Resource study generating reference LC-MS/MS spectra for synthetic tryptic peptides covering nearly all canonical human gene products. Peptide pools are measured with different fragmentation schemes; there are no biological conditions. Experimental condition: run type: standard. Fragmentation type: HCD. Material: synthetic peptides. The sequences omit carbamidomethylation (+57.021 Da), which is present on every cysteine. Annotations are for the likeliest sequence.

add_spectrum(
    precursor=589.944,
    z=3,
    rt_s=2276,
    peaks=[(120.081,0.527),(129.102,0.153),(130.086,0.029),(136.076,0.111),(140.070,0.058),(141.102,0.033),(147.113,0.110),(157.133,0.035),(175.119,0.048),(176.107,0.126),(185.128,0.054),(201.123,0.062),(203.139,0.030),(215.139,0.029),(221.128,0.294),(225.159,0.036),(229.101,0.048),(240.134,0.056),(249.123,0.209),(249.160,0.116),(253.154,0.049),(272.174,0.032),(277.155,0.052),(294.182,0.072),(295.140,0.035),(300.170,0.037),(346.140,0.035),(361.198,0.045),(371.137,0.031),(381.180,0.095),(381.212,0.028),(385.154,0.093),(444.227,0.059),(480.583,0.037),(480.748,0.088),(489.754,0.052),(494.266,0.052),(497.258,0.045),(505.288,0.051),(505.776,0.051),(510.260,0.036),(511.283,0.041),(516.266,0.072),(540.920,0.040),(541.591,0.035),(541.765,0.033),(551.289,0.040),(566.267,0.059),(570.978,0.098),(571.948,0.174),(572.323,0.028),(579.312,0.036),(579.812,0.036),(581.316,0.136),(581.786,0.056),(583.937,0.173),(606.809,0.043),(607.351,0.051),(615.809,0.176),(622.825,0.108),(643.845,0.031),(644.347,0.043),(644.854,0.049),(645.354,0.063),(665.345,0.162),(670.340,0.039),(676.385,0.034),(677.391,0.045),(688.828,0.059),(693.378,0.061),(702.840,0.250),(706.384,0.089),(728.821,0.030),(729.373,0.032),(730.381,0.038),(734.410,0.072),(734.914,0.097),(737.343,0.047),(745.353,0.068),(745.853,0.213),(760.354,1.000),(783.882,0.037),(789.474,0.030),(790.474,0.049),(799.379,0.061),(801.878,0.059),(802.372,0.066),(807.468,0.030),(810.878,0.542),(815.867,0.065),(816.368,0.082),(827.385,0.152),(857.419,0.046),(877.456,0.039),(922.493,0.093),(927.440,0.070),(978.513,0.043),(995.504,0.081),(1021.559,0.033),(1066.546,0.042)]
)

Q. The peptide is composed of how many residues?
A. 14 amino acid residues.

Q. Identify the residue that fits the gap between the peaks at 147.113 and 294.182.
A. Measured gap 147.069 versus residue mass 147.068: a match to phenylalanine (F).

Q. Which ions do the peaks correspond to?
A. 147.113 (y1 +K); 294.182 (y2 +F); 505.776 (y8^2); 579.312 (y9^2 +F); 622.825 (y10^2 +S); 702.840 (y11^2 +C); 760.354 (y12^2 +D); 810.878 (y13^2 +T); 540.920 (y13^3); 249.123 (b2 +FT); 129.102 (y1-H2O); 130.086 (y1-NH3); 277.155 (y2-NH3); 497.258 (y8-NH3^2); 801.878 (y13-H2O^2); 802.372 (y13-NH3^2); 346.140 (b3-H2O); 728.821 (b12-H2O^2); 221.128 (a2); 583.937 (precursor-H2O^3); 120.081 (immonium F); 579.812 (y9^2+i)

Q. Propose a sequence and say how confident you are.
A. FTDCSFFVRGQEFK, 99%